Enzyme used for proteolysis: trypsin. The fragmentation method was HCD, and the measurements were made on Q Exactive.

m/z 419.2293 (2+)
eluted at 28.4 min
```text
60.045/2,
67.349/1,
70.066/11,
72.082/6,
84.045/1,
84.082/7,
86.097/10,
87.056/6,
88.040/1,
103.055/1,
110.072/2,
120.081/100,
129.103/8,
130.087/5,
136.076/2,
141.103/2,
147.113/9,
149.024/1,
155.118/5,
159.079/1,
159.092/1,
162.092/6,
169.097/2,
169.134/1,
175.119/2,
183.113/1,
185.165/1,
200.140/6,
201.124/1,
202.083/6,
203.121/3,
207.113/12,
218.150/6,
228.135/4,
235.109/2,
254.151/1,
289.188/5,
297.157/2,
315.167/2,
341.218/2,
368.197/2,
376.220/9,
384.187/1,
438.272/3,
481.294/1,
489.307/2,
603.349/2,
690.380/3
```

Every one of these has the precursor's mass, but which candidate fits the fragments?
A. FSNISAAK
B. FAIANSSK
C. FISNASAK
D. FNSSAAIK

It is A, FSNISAAK.

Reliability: 0.99
Assignments: 120.08 Imm-F | 207.11 a2 | 86.10 Imm-L/I | 376.22 y4 | 147.11 y1 | 129.10 y1-18 | 84.08 Imm-K-17 | 87.06 Imm-N | 200.14 y2-18 | 218.15 y2 | 202.08 internal-SN | 130.09 y1-17 | 289.19 y3 | 228.14 internal-NI | 690.38 y7 | 235.11 b2 | 297.16 internal-SNI-18 | 315.17 internal-SNI | 489.31 y5 | 60.05 Imm-S | 603.35 y6 | 159.08 internal-SA | 201.12 y2-17